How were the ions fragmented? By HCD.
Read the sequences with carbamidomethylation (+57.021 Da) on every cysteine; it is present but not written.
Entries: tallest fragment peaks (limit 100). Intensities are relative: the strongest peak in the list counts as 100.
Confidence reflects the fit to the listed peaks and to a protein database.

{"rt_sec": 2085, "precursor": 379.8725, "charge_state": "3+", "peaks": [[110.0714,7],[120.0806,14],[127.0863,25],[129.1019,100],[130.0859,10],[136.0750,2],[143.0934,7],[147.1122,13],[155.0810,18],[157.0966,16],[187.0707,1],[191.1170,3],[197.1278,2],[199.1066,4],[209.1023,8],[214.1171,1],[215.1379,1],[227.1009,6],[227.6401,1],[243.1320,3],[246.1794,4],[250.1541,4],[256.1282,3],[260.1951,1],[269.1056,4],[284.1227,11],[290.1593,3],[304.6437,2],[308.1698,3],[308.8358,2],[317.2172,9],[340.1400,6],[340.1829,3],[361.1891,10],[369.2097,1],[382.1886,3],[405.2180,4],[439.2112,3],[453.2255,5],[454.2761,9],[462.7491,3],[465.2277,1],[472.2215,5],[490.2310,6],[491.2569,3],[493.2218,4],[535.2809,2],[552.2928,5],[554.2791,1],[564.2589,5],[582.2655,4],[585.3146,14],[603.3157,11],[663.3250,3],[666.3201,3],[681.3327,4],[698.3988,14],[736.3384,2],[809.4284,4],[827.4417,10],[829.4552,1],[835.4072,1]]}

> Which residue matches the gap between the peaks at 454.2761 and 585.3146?
Taking the difference yields 131.0385, in agreement with methionine (M), residue mass 131.0405.

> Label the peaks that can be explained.
* 147.1122 = y1
* 246.1794 = y2
* 317.2172 = y3
* 454.2761 = y4
* 227.6401 = y4^2+
* 585.3146 = y5
* 698.3988 = y6
* 827.4417 = y7
* 462.7491 = y8^2+
* 308.8358 = y8^3+
* 491.2569 = y9^2+
* 157.0966 = b2
* 214.1171 = b3
* 130.0859 = y1-17
* 809.4284 = y7-18
* 405.2180 = y7-18^2+
* 535.2809 = b6-18
* 666.3201 = b7-18
* 129.1019 = a2
* 127.0863 = int GP-28
* 155.0810 = int GP
* 199.1066 = int PE-28
* 209.1023 = int HA
* 215.1379 = int EL-28
* 227.1009 = int PE
* 243.1320 = int EL
* 269.1056 = int MH
* 284.1227 = int GPE
* 308.1698 = int HAV
* 340.1400 = int MHA
* 340.1829 = int PEL
* 382.1886 = int LMH
* 439.2112 = int MHAV
* 453.2255 = int LMHA
* 110.0714 = H immonium

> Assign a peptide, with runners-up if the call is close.
1. GVGPELMHAVK (0.99)